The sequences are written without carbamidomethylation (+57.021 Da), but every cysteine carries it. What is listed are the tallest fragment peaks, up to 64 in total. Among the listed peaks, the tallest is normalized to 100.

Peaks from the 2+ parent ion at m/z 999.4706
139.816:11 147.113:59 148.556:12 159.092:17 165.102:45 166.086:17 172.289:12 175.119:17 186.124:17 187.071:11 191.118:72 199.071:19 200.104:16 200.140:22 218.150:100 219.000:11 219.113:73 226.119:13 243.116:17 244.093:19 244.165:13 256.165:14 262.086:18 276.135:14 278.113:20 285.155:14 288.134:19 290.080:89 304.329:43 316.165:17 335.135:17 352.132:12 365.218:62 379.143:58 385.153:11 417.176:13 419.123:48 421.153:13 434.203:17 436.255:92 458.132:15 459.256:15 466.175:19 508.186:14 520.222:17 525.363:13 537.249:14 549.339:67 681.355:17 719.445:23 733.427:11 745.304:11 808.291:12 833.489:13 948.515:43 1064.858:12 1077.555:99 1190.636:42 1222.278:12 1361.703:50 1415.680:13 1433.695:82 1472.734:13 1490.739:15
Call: AFCEEGNIEDNGILAFAK - 0.99
Calculated mass: 1996.9200 Da | Precursor error: +3.3 ppm | Backbone bonds with an ion: 14 of 17 | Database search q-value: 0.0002 | Neutral mass: 1996.927 Da
Interpreted peaks:
- 218.150: y2
- 1077.555: y10
- 436.255: y4
- 290.080: internal CE
- 219.113: b2
- 191.118: a2
- 549.339: y5
- 365.218: y3
- 147.113: y1
- 379.143: b3
- 1361.703: y13
- 419.123: internal CEE
- 948.515: y9
- 1190.636: y11
- 719.445: y7
- 200.140: y2-H2O
- 262.086: internal CE-CO
- 681.355: y13²⁺
- 1490.739: y14
- 285.155: internal GNI
- 508.186: b4
- 1472.734: y14-H2O
- 833.489: y8
- 808.291: b7
- 187.071: internal EG

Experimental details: The sample was digested using trypsin. The mass spectrometer used for acquisition was Q Exactive.